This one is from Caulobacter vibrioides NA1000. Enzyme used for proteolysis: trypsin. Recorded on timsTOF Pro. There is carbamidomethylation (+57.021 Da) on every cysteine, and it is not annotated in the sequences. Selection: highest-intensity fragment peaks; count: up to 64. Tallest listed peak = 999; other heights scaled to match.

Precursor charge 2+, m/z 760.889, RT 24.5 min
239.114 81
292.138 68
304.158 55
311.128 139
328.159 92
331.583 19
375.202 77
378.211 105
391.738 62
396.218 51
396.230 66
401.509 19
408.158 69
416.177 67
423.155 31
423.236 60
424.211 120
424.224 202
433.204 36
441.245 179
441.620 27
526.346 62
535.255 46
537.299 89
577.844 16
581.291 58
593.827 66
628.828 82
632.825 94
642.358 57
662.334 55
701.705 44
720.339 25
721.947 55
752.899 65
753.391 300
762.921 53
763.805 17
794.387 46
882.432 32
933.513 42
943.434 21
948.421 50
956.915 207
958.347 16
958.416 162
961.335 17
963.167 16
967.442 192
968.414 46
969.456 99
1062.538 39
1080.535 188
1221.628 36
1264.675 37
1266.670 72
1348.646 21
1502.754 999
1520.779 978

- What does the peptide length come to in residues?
  The peptide has 13 residues.

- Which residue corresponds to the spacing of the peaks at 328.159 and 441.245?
  The separation is 113.086, consistent with leucine or isoleucine (L/I) at residue mass 113.084.

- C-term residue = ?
  That is arginine (R).

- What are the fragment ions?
  b2-H2O 239.114, y2 304.158, b3-NH3 311.128, b3 328.159, y3-NH3 416.177, b4-H2O 423.236, b4-NH3 424.224, y3 433.204, b4 441.245, b5-NH3 537.299, y11^2 632.825, y5 662.334, b9-NH3 943.434, y8 967.442, y9-H2O 1062.538, y9 1080.535, y11 1264.675

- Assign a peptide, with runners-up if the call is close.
  * QQAIISSMTKEER (99%)

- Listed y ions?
  y2, y3, y5, y8, y9 and y11.

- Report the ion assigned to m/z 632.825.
  What appears at m/z 632.825 is y11^2, namely the last 11 residues (AIISSMTKEER), charge 2+.

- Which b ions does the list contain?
  b3 and b4.

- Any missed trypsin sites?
  Yes: after K10 (1 in all).